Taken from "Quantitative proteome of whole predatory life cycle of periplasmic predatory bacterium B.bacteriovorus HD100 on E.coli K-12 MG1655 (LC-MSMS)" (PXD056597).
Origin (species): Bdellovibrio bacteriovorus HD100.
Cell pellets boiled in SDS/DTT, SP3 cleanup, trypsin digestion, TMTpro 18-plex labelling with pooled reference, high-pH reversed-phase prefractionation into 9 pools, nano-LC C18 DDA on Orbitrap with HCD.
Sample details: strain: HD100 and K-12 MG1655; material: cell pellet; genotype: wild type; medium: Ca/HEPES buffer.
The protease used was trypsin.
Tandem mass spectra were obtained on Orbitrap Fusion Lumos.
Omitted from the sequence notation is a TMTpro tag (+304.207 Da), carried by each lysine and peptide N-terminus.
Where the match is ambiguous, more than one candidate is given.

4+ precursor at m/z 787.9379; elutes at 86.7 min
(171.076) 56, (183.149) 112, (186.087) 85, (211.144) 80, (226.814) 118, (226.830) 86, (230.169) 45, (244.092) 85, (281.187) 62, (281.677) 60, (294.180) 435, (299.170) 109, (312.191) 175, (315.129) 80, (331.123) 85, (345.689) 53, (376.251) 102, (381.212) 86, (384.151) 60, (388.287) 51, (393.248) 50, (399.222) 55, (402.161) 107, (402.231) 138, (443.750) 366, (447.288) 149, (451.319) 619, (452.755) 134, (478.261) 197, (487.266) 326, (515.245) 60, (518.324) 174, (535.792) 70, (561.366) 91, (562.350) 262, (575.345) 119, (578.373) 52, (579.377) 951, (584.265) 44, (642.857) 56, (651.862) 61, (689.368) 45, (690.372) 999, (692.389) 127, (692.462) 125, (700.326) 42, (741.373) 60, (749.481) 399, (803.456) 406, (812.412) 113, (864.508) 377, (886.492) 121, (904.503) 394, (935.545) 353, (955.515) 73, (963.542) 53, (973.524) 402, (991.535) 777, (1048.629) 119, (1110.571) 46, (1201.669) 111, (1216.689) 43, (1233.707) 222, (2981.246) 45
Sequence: AAAGDLTSPITVSGADAIGQLADGIQK
Match confidence: 99%
Could also be: n/a
Modifications: only the fixed ones
Explained intensity: 76%
Cleavages seen: 17 of 26
Organism: Bdellovibrio bacteriovorus
Neutral mass: 3147.722 Da
Stretches of unproven order: P9-I10, T11-I18, G19-Q20
Fragment ions: 183.149 [int(PI-CO)]; 186.087 [int(GQ)]; 211.144 [int(PI)]; 244.092 [int(AGD)]; 281.677 [y2-NH3^2]; 294.180 [int(PIT-H2O)]; 299.170 [int(IGQ)]; 312.191 [int(PIT)]; 315.129 [int(AAGD)]; 331.123 [int(SGAD)]; 376.251 [b1]; 399.222 [int(LTSP)]; 447.288 [b2]; 451.319 [y1]; 518.324 [b3]; 561.366 [y2-H2O]; 562.350 [y2-NH3]; 575.345 [b4]; 579.377 [y2]; 690.372 [b5]; 692.462 [y3]; 749.481 [y4]; 803.456 [b6]; 864.508 [y5]; 886.492 [b7-H2O]; 904.503 [b7]; 935.545 [y6]; 963.542 [a8]; 973.524 [b8-H2O]; 991.535 [b8]; 1048.629 [y7]; 1201.669 [b10]; 1216.689 [y9-NH3]; 1233.707 [y9]